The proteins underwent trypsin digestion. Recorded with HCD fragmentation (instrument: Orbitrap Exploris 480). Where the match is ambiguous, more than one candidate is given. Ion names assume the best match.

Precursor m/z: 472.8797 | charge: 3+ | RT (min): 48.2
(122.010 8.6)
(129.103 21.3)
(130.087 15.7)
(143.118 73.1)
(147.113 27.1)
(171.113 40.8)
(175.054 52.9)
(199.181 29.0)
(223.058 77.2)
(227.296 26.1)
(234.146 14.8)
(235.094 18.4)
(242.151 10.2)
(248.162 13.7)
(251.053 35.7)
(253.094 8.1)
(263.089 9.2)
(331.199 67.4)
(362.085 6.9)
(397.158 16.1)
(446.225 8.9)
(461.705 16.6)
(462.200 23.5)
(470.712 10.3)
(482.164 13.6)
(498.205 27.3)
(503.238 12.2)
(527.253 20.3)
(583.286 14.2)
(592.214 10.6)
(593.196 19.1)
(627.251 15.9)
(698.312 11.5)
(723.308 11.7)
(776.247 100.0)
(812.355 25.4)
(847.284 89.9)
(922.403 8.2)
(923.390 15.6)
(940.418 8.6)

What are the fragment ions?
147.113 y1 | 234.146 y2 | 331.199 y3 | 446.225 y4 | 583.286 y5 | 698.312 y6 | 812.355 y7 | 940.418 y8 | 470.712 y8^2+ | 527.253 y9^2+ | 251.053 b2 | 129.103 y1-H2O | 130.087 y1-NH3 | 922.403 y8-H2O | 923.390 y8-NH3 | 461.705 y8-H2O^2+ | 462.200 y8-NH3^2+ | 627.251 b11-NH3^2+ | 223.058 a2 | 235.094 int. C[Methylthio]L-CO | 242.151 int. LQ | 253.094 int. DH | 263.089 int. C[Methylthio]L | 482.164 int. NDHD

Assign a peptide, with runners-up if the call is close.
TC[Methylthio]LLQNDHDPSK
Confidence in the match: 0.99

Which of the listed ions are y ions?
y1, y2, y3, y4, y5, y6, y7, y8 and y9.

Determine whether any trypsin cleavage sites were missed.
It has none.

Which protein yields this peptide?
Acetyl-CoA carboxylase 1 (ACC1, Q38970), residues 667 to 678; number of other genes with the same peptide: 8.